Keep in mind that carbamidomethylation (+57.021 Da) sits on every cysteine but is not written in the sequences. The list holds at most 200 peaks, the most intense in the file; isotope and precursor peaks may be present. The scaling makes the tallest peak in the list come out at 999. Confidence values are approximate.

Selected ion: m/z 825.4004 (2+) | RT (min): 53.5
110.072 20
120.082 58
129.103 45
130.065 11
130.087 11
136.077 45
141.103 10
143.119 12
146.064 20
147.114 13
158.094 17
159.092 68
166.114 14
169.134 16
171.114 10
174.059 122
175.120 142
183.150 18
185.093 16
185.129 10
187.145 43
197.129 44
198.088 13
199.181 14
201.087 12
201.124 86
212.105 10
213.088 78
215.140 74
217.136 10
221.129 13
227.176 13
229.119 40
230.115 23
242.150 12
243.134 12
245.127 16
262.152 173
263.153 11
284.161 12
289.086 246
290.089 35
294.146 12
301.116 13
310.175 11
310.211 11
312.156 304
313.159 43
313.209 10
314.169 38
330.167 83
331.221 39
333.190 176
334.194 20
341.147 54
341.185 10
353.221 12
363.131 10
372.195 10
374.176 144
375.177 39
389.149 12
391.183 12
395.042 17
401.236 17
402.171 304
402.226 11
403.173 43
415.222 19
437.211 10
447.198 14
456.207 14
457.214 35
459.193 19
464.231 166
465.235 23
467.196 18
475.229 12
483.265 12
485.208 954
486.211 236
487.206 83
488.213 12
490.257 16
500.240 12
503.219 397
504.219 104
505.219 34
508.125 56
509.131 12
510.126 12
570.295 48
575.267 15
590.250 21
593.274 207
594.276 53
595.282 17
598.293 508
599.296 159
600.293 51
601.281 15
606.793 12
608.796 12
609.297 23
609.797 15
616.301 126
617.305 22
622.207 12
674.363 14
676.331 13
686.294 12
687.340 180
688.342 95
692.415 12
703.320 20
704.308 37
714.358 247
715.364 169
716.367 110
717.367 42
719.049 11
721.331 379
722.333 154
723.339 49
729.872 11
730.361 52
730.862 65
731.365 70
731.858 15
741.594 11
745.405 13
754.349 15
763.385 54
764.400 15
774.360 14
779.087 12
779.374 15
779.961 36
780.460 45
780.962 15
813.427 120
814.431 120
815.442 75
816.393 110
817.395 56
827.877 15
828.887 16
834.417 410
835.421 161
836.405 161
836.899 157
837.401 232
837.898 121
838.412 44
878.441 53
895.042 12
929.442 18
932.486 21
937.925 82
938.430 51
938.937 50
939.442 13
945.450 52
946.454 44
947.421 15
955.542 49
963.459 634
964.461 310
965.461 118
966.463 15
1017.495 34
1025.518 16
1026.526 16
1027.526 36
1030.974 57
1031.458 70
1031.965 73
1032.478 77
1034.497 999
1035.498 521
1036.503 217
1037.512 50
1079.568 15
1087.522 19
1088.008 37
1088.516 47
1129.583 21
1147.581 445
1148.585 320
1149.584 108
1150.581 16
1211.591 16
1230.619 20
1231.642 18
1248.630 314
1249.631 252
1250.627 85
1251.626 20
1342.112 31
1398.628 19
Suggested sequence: (+42.01)-MDLTLAELQEMASR
Confidence: very strong
Formula: C68H116N18O25S2; Theoretical neutral mass: 1648.7800 Da; Error: +3.8 ppm; Explained intensity: 72%; Bonds covered: 13 of 13; From protein: Apoptosis-stimulating of p53 protein 2 (TP53BP2, Q13625); Residues: 124-137; Observed mass: 1648.786 Da; Order not shown by the fragments: none
Peaks accounted for:
m/z 146.064: a1
m/z 158.094: y1-NH3
m/z 174.059: b1
m/z 175.120: y1
m/z 185.129: internal LA
m/z 187.145: internal LT-CO
m/z 197.129: internal LT-H2O
m/z 201.087: internal AE
m/z 201.124: internal DL-CO
m/z 215.140: internal LT
m/z 229.119: internal DL
m/z 242.150: internal LQ
m/z 243.134: internal EL
m/z 245.127: y2-NH3
m/z 262.152: y2
m/z 263.153: y2 iso1
m/z 289.086: b2
m/z 290.089: b2 iso1
m/z 312.156: internal DLT-H2O
m/z 313.159: internal DLT-H2O iso1
m/z 330.167: internal DLT
m/z 333.190: y3
m/z 334.194: y3 iso1
m/z 374.176: a3
m/z 375.177: a3 iso1
m/z 389.149: internal QEM
m/z 402.171: b3
m/z 403.173: b3 iso1
m/z 415.222: internal TLAE
m/z 464.231: y4
m/z 465.235: y4 iso1
m/z 485.208: b4-H2O
m/z 486.211: b4-H2O iso1
m/z 500.240: internal ELQE
m/z 503.219: b4
m/z 504.219: b4 iso1
m/z 505.219: b4 iso2
m/z 575.267: y5-H2O
m/z 593.274: y5
m/z 594.276: y5 iso1
m/z 595.282: y5 iso2
m/z 598.293: b5-H2O
m/z 599.296: b5-H2O iso1
m/z 600.293: b5-H2O iso2
m/z 616.301: b5
m/z 617.305: b5 iso1
m/z 687.340: b6
m/z 688.342: b6 iso1
m/z 703.320: y6-H2O
m/z 704.308: y6-NH3
m/z 721.331: y6
m/z 722.333: y6 iso1
m/z 723.339: y6 iso2
m/z 729.872: y13-H2O(2+)
m/z 730.361: y13-NH3(2+)
m/z 730.862: y13-NH3(2+) iso1
m/z 731.365: y13-NH3(2+) iso2
m/z 834.417: y7
m/z 835.421: y7 iso1
m/z 945.450: y8-H2O
m/z 946.454: y8-H2O iso1
m/z 963.459: y8
m/z 964.461: y8 iso1
m/z 965.461: y8 iso2
m/z 966.463: y8 iso3
m/z 1034.497: y9
m/z 1035.498: y9 iso1
m/z 1036.503: y9 iso2
m/z 1037.512: y9 iso3
m/z 1147.581: y10
m/z 1148.585: y10 iso1
m/z 1149.584: y10 iso2
m/z 1150.581: y10 iso3
m/z 1230.619: y11-H2O
m/z 1248.630: y11
m/z 1249.631: y11 iso1
m/z 1250.627: y11 iso2
m/z 1251.626: y11 iso3

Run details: Source species: Homo sapiens. Proteins were subjected to digestion with trypsin. The experiment used HCD for fragmentation.